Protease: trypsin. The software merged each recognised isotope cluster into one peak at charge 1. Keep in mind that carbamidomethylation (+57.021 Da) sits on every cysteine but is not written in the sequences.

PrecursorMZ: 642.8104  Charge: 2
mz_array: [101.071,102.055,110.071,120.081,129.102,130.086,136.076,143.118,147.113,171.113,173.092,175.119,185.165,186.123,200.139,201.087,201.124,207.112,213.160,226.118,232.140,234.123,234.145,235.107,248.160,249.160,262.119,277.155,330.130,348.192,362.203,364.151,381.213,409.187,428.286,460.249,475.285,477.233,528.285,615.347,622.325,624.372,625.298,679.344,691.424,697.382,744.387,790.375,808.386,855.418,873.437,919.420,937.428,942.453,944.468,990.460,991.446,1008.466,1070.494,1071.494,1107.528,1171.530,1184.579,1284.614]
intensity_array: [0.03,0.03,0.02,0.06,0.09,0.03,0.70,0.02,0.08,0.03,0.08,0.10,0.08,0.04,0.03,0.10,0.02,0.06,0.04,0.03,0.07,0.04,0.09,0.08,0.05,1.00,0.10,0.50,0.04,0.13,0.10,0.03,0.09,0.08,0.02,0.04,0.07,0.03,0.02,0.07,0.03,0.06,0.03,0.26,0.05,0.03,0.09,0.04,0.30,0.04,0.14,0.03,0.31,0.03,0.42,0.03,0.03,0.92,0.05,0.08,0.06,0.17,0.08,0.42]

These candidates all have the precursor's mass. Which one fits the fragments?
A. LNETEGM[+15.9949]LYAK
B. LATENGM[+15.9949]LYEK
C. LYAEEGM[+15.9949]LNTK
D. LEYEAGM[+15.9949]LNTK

Best fit: C
Ion matches (b and y): 3 for A, 2 for B, 13 for C and 7 for D.

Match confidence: 99%
Assigned peaks: a2 (249.160) | y9 (1008.466) | imm. Y (136.076) | b2 (277.155) | y9-CH4SO (944.468) | prec (1284.614) | y8 (937.428) | y7 (808.386) | y6 (679.344) | y10 (1171.530) | y8-CH4SO (873.437) | b3 (348.192) | y3 (362.203) | internal AE (201.087) | y1-H2O (129.102) | y7-CH4SO (744.387) | internal YA (235.107) | y1 (147.113) | internal AE-CO (173.092) | y4 (475.285) | y6-CH4SO (615.347) | y10-CH4SO (1107.528) | internal YA-CO (207.112) | y2 (248.160) | y7-H2O (790.375) | internal AEE (330.130) | y8-H2O (919.420) | y9-NH3 (991.446) | y1-NH3 (130.086) | imm. E (102.055) | y5 (622.325) | y9-H2O (990.460) | internal YAE (364.151) | b4 (477.233)